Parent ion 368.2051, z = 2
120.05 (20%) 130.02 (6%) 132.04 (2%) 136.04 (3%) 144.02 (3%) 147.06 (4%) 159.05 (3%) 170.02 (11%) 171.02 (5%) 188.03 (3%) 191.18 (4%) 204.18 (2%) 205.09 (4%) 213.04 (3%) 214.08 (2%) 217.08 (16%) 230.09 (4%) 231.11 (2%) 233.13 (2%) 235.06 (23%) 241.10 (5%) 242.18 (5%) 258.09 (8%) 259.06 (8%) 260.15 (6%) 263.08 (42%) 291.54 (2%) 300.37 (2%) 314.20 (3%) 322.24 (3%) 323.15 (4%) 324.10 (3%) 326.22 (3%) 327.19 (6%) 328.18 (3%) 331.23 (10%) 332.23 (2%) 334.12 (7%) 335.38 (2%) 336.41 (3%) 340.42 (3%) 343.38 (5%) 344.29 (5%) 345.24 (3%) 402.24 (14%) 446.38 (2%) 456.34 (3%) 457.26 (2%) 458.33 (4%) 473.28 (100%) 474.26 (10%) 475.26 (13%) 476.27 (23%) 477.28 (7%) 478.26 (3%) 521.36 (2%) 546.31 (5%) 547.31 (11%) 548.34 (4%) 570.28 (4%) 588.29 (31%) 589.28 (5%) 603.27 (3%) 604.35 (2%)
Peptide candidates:
1) FDAAALK, probability 0.99
Modifications: none | Formula: C34H54N8O10 | Calculated mass: 734.3963 Da | Matched intensity: 56% | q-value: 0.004 | Measured neutral mass: 734.396 Da | Residues whose order the peaks leave open: none
Ions assigned:
130.02,y1-NH3
147.06,y1
235.06,a2
242.18,y2-H2O
263.08,b2
314.20,y3-NH3
331.23,y3
334.12,b3
402.24,y4
473.28,y5
474.26,y5 iso1
476.27,b5
477.28,b5 iso1
570.28,y6-H2O
588.29,y6

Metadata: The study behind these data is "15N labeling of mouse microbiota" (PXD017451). Peptides were produced with trypsin as the protease. Instrument used: LTQ Orbitrap Elite. Fragmentation used: CID. Fragment m/z values are accurate only to about 0.5.